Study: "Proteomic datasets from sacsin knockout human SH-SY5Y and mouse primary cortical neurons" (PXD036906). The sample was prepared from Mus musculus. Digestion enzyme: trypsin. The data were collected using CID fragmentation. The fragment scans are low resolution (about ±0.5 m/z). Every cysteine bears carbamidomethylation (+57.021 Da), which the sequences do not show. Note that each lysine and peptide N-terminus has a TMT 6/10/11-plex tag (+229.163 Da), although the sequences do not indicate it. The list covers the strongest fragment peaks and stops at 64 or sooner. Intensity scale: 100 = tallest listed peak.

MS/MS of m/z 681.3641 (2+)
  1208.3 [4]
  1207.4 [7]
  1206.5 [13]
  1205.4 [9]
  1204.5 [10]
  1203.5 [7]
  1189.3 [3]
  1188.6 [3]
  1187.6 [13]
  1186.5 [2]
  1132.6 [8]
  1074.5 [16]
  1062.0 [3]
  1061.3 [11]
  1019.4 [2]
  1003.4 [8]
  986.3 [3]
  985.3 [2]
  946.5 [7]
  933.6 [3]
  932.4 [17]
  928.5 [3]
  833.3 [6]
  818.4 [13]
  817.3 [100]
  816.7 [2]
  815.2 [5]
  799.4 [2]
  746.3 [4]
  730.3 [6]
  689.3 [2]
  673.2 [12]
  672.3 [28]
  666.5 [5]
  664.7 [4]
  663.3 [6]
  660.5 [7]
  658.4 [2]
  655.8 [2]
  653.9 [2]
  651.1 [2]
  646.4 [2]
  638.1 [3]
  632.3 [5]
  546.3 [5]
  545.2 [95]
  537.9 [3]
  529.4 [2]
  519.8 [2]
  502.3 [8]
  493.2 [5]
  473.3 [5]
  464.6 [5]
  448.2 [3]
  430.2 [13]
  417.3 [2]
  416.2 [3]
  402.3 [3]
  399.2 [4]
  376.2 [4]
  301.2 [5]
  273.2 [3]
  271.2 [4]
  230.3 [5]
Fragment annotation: 416.2 is y4+, 529.4 is y5+ +L, 730.3 is y8+ +GGS, 817.3 is y9+ +S, 932.4 is y10+ +D, 1061.3 is y11+ +E, 301.2 is b1+ +A, 430.2 is b2+ +E, 545.2 is b3+ +D, 632.3 is b4+ +S, 689.3 is b5+ +G, 746.3 is b6+ +G, 833.3 is b7+ +S, 946.5 is b8+ +L, 1003.4 is b9+ +G, 1074.5 is b10+ +A, 1187.6 is b11+ +L, 399.2 is y4-NH3+, 799.4 is y9-H2O+, 815.2 is b7-H2O+, 985.3 is b9-H2O+, 273.2 is a1+, 672.3 is parent-H2O++, 546.3 is b3+ isotope, 818.4 is y9+ isotope, 1188.6 is b11+ isotope
Proposed peptide: AEDSGGSLGALR (confidence 99%)
Formula: C53[13C]4H97N16[15N]O21
Precursor mass error: -1.0 ppm
Bond coverage: 11 of 11
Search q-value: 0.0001
Protein match: RasGAP-activating-like protein 1 (Rasal1, Q9Z268)
Position in protein: 239-250
Taxon: Mus musculus